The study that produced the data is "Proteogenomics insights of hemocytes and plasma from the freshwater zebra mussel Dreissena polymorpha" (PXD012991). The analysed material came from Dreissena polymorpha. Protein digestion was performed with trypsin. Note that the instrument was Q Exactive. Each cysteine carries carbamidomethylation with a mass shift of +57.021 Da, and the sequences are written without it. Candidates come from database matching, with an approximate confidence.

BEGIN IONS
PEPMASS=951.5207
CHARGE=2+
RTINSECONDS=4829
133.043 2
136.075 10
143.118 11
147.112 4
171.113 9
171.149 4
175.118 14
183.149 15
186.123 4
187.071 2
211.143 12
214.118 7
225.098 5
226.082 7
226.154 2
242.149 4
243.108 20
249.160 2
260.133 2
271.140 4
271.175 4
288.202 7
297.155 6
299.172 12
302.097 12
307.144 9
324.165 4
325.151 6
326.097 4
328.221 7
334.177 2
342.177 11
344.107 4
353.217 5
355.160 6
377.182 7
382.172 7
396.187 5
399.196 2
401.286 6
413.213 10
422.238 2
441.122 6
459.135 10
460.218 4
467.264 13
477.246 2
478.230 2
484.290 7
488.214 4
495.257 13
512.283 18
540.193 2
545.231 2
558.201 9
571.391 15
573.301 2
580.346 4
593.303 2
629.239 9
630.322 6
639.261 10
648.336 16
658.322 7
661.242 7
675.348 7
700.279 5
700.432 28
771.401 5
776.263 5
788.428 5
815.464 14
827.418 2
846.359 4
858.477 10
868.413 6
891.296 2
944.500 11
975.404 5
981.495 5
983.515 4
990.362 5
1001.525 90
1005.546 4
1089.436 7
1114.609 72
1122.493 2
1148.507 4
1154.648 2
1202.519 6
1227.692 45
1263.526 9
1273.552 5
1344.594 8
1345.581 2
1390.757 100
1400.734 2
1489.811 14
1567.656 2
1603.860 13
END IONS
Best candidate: GIQNVYILGEDEGLILR
How sure: secure, 99%
Precursor mass error: +0.5 ppm
Explained intensity: 65%
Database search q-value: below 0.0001
Order not shown by the fragments: G1-I2, G13-L14
Ion assignments:
m/z 136.075: immonium Y
m/z 143.118: a2
m/z 171.113: b2
m/z 175.118: y1
m/z 186.123: NV-CO internal
m/z 187.071: GE internal
m/z 214.118: NV internal
m/z 242.149: IQ internal
m/z 243.108: QN internal
m/z 271.175: a3
m/z 288.202: y2
m/z 299.172: b3
m/z 302.097: GED internal
m/z 342.177: QNV internal
m/z 377.182: NVY internal
m/z 396.187: b4-NH3
m/z 401.286: y3
m/z 413.213: b4
m/z 484.290: a5
m/z 495.257: b5-NH3
m/z 512.283: b5
m/z 571.391: y5
m/z 658.322: b6-NH3
m/z 675.348: b6
m/z 700.432: y6
m/z 771.401: b7-NH3
m/z 788.428: b7
m/z 815.464: y7
m/z 944.500: y8
m/z 983.515: y9-H2O
m/z 1001.525: y9
m/z 1114.609: y10
m/z 1227.692: y11
m/z 1390.757: y12
m/z 1489.811: y13
m/z 1603.860: y14